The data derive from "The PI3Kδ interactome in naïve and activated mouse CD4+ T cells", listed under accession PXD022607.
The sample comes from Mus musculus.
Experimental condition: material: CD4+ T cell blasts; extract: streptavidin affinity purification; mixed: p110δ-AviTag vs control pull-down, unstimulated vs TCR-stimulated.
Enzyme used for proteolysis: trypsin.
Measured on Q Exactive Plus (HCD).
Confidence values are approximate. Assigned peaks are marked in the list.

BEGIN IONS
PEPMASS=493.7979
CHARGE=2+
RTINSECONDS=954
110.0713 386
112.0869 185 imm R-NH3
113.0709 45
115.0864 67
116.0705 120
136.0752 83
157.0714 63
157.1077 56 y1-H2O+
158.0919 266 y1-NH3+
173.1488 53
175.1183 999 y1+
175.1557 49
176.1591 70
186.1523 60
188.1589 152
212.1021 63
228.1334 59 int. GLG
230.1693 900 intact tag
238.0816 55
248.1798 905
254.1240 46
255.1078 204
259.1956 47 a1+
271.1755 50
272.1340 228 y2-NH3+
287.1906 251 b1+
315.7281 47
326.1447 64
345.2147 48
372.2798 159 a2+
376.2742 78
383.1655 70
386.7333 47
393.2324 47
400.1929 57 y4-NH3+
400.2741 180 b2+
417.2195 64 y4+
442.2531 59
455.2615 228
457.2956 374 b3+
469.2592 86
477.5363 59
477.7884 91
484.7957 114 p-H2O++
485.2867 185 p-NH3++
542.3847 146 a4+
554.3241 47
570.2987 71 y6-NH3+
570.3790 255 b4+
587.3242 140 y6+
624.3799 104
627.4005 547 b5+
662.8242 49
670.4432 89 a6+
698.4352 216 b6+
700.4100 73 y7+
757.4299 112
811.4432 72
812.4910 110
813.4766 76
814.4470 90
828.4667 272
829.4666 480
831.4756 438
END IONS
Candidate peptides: {"[TMT6plex]-GLGLGANR": 0.99}
Modified residues: a TMT 6/10/11-plex tag on the N-terminus; Theoretical neutral mass: 985.5872 Da; Precursor error: -6.0 ppm; Share of listed intensity explained: 52%; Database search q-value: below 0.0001; From protein: G-patch domain and KOW motifs-containing protein (Gpkow, Q56A08); Residues: 202-209; Order not shown by the fragments: none